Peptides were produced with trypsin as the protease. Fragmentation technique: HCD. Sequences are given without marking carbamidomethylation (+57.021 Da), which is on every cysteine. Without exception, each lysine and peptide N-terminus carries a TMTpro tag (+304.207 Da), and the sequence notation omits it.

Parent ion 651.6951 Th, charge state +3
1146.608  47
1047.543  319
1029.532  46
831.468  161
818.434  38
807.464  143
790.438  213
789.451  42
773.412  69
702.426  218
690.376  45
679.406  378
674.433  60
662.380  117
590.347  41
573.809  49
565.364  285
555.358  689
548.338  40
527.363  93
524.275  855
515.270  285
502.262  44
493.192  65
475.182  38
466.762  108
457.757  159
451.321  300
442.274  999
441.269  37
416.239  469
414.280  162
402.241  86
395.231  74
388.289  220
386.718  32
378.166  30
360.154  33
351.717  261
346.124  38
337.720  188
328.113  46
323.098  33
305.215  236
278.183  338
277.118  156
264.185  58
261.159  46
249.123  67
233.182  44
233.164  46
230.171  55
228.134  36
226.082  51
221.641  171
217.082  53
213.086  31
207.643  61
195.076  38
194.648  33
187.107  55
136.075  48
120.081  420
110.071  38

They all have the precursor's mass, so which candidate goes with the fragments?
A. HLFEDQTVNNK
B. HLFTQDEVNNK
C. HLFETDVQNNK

Best fit: C

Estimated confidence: high
Labelled peaks:
Imm-H: 110.071
Imm-F: 120.081
internal TD: 217.082
b1²⁺: 221.641
internal VQ: 228.134
internal LF-CO: 233.164
internal FE-CO: 249.123
internal LF: 261.159
internal FE: 277.118
b2²⁺: 278.183
tag ion: 305.215
internal ETD-H2O: 328.113
internal ETD: 346.124
b3²⁺: 351.717
internal FET-H2O: 360.154
internal FET: 378.166
a1: 414.280
b4²⁺: 416.239
b1: 442.274
y1: 451.321
b5-H2O²⁺: 457.757
b5²⁺: 466.762
internal FETD: 493.192
b6-H2O²⁺: 515.270
b6²⁺: 524.275
a2: 527.363
y2-NH3: 548.338
b2: 555.358
y2: 565.364
b7²⁺: 573.809
y3-NH3: 662.380
a3: 674.433
y3: 679.406
b3: 702.426
y4-H2O: 789.451
y4-NH3: 790.438
y4: 807.464
b4: 831.468
b6-H2O: 1029.532
b6: 1047.543
b7: 1146.608